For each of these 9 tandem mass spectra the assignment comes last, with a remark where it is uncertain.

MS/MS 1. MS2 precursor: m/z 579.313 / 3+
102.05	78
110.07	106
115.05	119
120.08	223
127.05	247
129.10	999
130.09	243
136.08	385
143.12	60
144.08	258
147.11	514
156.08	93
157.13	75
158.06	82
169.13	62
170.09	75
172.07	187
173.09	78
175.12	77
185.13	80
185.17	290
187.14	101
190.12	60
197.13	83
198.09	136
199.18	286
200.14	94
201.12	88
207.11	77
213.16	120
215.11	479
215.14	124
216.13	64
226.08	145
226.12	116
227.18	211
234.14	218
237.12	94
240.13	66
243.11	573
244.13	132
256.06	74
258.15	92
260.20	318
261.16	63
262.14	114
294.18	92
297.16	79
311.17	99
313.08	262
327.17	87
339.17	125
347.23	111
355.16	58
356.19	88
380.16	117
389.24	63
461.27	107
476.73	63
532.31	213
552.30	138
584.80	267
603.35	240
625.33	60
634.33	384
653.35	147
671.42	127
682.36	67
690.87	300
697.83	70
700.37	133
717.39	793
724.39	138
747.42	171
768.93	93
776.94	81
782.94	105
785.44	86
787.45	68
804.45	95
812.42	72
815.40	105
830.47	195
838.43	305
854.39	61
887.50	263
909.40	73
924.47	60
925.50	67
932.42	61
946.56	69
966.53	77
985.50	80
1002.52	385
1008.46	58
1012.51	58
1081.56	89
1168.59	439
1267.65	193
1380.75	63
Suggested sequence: NQILTEIS[Phospho]PLSILSK - tentative or NQILTEISPLS[Phospho]ILSK - tentative
The fragments leave the site open.
Neutral mass: 1734.917 Da
Peak identities for the first candidate: y1 +K 147.11; y2 +S 234.14; y3 +L 347.23; y11 1267.65; y11++ 634.33; y12 +L 1380.75; y12++ 690.87; y13++ +I 747.42; b2 +NQ 243.11; b3 +I 356.19; y1-H2O 129.10; y1-NH3 130.09; y2-H2O 216.13; y11-H2O++ 625.33; b2-NH3 226.08; b3-NH3 339.17; a2 215.11; imm. E 102.05

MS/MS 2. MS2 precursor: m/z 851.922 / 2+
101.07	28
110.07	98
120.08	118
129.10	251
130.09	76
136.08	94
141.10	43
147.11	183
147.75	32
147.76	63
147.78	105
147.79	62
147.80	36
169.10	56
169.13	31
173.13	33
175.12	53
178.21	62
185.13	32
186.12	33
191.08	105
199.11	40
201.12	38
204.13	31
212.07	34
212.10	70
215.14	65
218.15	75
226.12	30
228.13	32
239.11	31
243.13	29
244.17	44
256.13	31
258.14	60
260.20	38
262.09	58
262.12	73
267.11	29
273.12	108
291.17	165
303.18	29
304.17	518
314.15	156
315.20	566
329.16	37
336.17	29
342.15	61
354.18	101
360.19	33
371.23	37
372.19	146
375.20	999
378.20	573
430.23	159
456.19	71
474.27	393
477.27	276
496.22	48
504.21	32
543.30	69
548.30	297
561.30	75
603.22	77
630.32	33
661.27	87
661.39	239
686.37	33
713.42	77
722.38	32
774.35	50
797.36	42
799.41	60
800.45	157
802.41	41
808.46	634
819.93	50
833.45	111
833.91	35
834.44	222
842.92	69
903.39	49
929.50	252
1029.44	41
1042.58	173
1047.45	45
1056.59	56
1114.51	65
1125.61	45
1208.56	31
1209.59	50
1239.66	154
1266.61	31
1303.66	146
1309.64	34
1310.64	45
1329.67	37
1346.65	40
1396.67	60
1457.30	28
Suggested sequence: VQNS[Phospho]KTRFIAVSSGK at M+1 - tentative or VQN[Deamidated]S[Phospho]KTRFIAVSSGK - speculative or VQ[Deamidated]NS[Phospho]KTRFIAVSSGK - speculative
Neutral mass: 1701.829 Da (M+1 peak)
Peak identities for the first candidate: y1 +K 147.11; y2 +G 204.13; y3 +S 291.17; y4 +S 378.20; y5 +V 477.27; y6 +A 548.30; y7 +I 661.39; y8 +F 808.46; b2 +VQ 228.13; y1-H2O 129.10; y1-NH3 130.09; y2-H2O 186.12; y4-H2O 360.19; y9-NH3++ 474.27; b9-H3PO4 1056.59; precursor-NH3++ 842.92; int(AVS) 258.14; int(IAVS) 371.23; imm. Q 101.07; imm. F 120.08

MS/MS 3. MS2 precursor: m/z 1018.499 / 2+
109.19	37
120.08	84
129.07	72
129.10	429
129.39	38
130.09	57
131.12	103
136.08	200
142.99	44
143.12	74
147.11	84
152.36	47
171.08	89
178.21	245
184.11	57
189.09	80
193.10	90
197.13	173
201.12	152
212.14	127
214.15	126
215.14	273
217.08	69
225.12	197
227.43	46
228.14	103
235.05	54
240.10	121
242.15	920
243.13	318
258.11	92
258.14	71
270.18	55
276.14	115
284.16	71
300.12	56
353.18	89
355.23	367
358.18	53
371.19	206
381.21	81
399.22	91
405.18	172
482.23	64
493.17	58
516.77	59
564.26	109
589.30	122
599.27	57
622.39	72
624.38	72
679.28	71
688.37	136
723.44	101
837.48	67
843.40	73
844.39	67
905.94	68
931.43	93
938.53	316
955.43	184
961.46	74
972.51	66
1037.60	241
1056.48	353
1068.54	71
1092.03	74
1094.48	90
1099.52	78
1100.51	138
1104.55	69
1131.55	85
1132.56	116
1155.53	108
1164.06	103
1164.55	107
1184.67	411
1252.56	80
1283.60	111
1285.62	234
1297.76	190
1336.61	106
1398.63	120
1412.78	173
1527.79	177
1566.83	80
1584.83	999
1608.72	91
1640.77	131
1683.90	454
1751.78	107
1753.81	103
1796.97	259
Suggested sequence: unknown
Neutral mass: 2034.983 Da

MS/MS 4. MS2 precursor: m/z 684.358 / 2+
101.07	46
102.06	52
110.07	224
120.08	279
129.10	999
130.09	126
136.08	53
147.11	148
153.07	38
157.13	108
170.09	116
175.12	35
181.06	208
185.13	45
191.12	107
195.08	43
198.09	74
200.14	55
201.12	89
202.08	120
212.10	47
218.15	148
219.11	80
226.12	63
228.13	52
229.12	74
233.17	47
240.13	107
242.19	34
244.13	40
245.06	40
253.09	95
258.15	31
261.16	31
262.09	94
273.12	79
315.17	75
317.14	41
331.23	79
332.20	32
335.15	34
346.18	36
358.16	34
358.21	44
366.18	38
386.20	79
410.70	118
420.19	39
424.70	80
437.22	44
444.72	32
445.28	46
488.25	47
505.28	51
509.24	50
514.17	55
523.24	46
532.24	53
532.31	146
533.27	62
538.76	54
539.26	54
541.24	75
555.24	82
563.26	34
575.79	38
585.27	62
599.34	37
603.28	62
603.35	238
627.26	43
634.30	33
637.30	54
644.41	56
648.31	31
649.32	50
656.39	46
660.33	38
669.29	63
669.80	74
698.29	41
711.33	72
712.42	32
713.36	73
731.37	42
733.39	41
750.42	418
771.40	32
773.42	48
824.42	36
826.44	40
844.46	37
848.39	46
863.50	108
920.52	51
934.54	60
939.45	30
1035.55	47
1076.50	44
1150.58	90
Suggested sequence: unknown
Neutral mass: 1366.701 Da

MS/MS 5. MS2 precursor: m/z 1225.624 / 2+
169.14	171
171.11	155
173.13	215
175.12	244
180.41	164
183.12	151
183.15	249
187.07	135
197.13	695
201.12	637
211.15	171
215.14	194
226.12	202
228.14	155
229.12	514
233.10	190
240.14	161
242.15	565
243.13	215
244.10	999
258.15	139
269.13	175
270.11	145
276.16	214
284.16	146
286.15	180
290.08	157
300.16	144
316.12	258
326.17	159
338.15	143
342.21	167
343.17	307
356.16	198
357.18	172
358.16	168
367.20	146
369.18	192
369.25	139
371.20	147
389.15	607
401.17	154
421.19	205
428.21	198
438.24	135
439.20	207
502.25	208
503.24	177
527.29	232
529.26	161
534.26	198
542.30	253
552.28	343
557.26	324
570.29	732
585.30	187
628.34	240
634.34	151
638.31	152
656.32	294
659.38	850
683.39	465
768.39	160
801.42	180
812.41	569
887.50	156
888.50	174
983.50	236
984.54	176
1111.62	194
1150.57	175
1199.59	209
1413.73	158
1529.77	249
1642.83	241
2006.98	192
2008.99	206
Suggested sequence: no confident match
Neutral mass: 2449.233 Da

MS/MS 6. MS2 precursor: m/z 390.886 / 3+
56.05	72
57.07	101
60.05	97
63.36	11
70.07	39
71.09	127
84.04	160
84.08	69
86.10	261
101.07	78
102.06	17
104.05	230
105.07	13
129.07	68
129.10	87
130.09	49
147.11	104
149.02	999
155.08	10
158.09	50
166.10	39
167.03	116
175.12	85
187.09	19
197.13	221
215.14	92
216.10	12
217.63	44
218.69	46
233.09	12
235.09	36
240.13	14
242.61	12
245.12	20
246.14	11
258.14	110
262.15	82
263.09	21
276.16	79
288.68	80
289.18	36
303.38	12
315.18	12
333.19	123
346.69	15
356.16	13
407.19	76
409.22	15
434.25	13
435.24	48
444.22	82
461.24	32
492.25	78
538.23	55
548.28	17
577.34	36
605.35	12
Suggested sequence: KELS[Phospho]KLLEK at M+3 - firm
Calculated monoisotopic mass: 1166.6312 Da | Share of listed intensity explained: 22% | Neutral mass: 1169.636 Da (M+3 peak)
Peak identities: y1 +K 147.11; y2 +E 276.16; b2 +KE 258.14; b4 +LS[Phospho] 538.23; y1-H2O 129.10; y1-NH3 130.09; b2-H2O 240.13; imm. E-H2O 84.04; imm. K-NH3 84.08; imm. L/I 86.10; imm. E 102.06

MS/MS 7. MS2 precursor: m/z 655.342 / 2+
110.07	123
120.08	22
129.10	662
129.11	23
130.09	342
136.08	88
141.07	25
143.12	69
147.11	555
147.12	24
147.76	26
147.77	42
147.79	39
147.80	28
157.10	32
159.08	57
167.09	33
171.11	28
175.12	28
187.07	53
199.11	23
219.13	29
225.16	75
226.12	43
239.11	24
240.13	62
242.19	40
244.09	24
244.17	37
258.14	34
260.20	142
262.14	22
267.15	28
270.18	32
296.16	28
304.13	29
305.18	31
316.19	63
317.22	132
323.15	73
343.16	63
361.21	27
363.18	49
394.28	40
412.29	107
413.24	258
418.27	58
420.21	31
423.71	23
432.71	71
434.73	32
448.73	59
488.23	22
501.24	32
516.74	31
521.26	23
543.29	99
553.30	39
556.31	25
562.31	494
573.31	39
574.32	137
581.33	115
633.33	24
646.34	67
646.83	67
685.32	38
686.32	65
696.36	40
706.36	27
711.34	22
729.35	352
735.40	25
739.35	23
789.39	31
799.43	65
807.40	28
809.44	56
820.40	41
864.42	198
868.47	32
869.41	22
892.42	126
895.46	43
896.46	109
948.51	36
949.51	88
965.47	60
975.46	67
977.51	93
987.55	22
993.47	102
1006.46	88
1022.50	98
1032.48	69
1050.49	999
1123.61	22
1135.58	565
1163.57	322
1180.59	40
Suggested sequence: none found
Neutral mass: 1308.669 Da

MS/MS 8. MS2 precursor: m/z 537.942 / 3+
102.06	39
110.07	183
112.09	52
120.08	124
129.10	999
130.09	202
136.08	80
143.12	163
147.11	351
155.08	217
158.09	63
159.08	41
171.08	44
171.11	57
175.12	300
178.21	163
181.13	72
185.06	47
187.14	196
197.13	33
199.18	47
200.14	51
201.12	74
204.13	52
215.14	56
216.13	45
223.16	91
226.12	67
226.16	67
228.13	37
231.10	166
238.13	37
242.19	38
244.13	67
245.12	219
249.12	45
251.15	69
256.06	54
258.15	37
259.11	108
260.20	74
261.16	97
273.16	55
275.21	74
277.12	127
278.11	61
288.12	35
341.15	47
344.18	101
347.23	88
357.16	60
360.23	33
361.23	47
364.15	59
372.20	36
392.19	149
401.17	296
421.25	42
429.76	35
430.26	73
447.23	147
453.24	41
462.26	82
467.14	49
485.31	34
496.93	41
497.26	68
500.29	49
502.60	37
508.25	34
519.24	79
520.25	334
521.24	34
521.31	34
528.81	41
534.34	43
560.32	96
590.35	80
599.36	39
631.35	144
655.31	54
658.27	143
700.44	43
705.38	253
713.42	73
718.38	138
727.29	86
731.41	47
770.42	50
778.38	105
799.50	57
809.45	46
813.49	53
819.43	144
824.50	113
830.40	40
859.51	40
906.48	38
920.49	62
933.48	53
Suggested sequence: no reliable match
Neutral mass: 1610.804 Da

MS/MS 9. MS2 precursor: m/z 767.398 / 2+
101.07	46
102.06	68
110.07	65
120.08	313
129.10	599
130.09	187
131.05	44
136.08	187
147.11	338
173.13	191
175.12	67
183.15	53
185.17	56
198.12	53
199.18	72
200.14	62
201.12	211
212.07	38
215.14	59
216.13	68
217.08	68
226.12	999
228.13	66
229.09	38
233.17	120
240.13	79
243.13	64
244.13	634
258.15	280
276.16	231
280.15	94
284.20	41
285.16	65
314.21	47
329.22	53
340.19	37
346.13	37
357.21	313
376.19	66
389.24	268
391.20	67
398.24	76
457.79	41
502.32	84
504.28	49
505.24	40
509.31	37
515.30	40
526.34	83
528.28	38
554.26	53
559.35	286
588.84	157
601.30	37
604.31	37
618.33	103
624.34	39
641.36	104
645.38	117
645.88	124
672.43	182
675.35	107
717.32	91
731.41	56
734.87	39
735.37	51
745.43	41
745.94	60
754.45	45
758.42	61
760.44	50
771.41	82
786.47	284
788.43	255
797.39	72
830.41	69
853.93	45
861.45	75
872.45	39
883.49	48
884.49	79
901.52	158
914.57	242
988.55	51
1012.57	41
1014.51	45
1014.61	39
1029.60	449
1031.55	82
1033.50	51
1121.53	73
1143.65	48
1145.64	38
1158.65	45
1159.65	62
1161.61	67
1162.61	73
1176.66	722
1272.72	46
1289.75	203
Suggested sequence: SVGINGLFNKIY[Phospho]K at M+1 - fair or SVGINGLFN[Deamidated]KIY[Phospho]K - speculative
Either deamidation, or the instrument picked a heavier isotope.
Neutral mass: 1532.781 Da (M+1 peak)
Peak identities for the first candidate: y1 +K 147.11; b3 +SVG 244.13; b4 +I 357.21; b6 +NG 528.28; b7 +L 641.36; b8 +F 788.43; b11 +NKI 1143.65; y1-H2O 129.10; y1-NH3 130.09; b3-H2O 226.12; b7-NH3 624.34; b8-NH3 771.41; a3 216.13; a4 329.22; a8 760.44; int(GIN) 285.16; int(INGL) 398.24; imm. F 120.08; imm. Y 136.08

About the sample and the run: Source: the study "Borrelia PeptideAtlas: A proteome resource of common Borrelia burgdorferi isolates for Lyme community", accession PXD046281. Sample: Borreliella burgdorferi. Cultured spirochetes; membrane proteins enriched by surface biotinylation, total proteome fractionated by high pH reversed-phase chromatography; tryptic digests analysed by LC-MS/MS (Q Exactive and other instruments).